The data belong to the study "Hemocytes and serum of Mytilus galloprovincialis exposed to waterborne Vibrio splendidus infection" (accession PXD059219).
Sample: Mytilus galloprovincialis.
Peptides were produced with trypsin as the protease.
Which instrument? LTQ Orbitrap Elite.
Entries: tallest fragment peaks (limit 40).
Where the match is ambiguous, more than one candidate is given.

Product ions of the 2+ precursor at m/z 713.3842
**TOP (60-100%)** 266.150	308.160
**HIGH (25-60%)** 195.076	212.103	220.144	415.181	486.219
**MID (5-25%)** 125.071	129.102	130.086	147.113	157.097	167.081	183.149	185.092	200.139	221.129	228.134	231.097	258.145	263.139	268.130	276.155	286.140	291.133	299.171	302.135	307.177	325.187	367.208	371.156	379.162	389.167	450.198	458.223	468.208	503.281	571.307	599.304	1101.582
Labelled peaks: y1 (147.113) | y2 (276.155) | y4 (503.281) | y10 (1101.582) | b2 (212.103) | b3 (325.187) | y1-H2O (129.102) | y1-NH3 (130.086) | y2-H2O (258.145) | b2-NH3 (195.076) | b3-H2O (307.177) | b3-NH3 (308.160) | internal PST-H2O (268.130) | internal PST (286.140) | internal AIN (299.171) | internal TEA (302.135) | internal STEA (389.167) | internal PSTE (415.181) | internal PSTEA (486.219) | internal PSTEAI (599.304)
Candidate: NPLPSTEAINLEK (probable, 90%)
Modified residues: none
Elemental formula: C62H104N16O22
Calculated monoisotopic mass: 1424.7511 Da
Intensity explained: 56%
Bonds covered: 5 of 12
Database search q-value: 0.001